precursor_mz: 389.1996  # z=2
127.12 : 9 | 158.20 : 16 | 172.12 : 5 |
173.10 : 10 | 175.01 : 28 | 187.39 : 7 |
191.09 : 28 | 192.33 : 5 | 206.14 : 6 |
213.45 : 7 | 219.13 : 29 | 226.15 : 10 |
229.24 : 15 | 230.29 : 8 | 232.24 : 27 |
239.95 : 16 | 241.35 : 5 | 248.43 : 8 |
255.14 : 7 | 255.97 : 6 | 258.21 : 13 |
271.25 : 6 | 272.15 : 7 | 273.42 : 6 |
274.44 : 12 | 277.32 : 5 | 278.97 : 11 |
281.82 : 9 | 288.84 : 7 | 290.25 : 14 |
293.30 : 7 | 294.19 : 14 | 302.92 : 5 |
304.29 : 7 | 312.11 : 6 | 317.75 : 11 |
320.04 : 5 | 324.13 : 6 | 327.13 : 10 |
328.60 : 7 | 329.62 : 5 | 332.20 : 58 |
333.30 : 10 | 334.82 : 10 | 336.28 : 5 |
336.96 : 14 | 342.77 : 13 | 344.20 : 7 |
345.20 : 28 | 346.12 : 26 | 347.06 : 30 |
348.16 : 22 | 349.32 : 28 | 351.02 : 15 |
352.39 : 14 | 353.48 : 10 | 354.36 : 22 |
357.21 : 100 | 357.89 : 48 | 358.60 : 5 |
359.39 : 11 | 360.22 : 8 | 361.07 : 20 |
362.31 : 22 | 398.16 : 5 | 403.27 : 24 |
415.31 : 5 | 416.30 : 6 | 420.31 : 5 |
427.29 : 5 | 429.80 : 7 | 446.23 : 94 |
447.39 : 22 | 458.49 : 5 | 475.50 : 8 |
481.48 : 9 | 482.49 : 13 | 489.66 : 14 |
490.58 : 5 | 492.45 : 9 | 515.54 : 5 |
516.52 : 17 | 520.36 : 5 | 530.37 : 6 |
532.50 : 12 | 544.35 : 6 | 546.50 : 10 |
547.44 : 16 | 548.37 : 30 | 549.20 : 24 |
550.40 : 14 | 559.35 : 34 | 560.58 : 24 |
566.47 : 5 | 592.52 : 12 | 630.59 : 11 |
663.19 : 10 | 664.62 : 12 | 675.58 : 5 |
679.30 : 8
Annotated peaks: 232.24 y2 +GR, 446.23 y4 +VD, 559.35 y5 +I, 219.13 b2 +M[Oxidation]A, 332.20 b3 +I, 191.09 a2, 304.29 a3, 447.39 y4 M+1
Call: M[Oxidation]AIVDGR (fairly confident); or M[Oxidation]ALVDGR (doubtful)
Mass error: -0.5 ppm
Backbone bonds with an ion: 3 of 6

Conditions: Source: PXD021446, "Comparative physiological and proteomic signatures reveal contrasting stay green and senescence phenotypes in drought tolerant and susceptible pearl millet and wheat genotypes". The study covers Triticum aestivum and [Pennisetum] glaucum subsp. monodii. Sample details: extract: total protein, SDS-PAGE pre-fractionated, in-gel tryptic digest. Proteins were subjected to digestion with trypsin. Data were collected with CID fragmentation on LTQ Orbitrap Elite. MS2 resolution: low (0.5 m/z tolerance).